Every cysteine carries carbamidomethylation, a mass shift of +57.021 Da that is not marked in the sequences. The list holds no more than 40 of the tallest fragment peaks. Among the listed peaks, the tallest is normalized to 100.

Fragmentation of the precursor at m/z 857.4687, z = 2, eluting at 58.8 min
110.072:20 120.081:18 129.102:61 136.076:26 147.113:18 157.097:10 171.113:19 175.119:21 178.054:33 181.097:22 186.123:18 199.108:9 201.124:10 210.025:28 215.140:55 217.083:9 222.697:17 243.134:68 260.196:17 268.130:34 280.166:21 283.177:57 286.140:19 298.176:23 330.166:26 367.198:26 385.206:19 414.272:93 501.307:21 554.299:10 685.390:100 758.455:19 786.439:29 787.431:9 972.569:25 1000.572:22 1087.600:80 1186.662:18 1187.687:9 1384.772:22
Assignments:
260.196 → y2
414.272 → y4
501.307 → y5
685.390 → y7
786.439 → y8
1000.572 → y10
1087.600 → y11
1186.662 → y12
1384.772 → y14
243.134 → b2
330.166 → b3
385.206 → y8-17^2
215.140 → a2
171.113 → int. PT-28
181.097 → int. PT-18
186.123 → int. GK
199.108 → int. PT
201.124 → int. TV
217.083 → int. ES
268.130 → int. SPT-18
280.166 → int. PTV-18
283.177 → int. PGK
286.140 → int. SPT
298.176 → int. PTV
Best candidate: LESPTVSTLTPSSPGKL, probability 99%
Chemical formula: C75H128N18O27; Bonds covered: 10 of 16; Order not fixed by the main ion series: L1-E2, P4-T5, T8-L9, P11-S12, P14-G15, K16-L17

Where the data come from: Origin (species): Homo sapiens. Recorded for this sample: material: colon tissue; method: LC-MS/MS, Q Exactive HF. The data were collected using HCD fragmentation.